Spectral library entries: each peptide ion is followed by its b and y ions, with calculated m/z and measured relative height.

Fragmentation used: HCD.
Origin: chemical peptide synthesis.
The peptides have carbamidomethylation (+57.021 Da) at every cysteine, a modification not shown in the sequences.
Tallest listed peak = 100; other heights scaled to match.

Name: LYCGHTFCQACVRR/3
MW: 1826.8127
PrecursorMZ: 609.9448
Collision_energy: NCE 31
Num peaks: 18
175.119 9 y1
277.155 10 b2
331.182 1 y5++
395.211 1 y6++
430.288 1 y3
437.185 3 b3
475.226 2 y7++
548.761 8 y8++
599.284 20 y9++
631.266 1 b5
661.356 1 y5
667.814 15 y10++
696.325 53 y11++
732.313 1 b6
776.340 100 y12++
827.358 1 b13++
857.872 24 y13++
949.445 1 y7

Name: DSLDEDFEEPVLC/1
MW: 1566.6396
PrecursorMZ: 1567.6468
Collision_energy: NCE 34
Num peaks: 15
179.048 37 y1
203.066 7 b2
292.133 100 y2
316.150 14 b3
391.201 7 y3
431.177 21 b4
488.254 90 y4
560.220 24 b5
617.296 9 y5
675.247 23 b6
822.315 12 b7
951.358 11 b8
1080.400 7 b9
1177.453 1 b10
1276.522 1 b11

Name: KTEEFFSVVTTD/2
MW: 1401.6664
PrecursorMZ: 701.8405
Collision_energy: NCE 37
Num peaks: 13
134.045 15 y1
230.150 6 b2
235.092 100 y2
336.140 20 y3
359.193 6 b3
435.206 2 b7++
435.209 2 y4
488.235 12 b4
635.304 29 b5
782.372 20 b6
869.404 42 b7
968.472 49 b8
1067.541 11 b9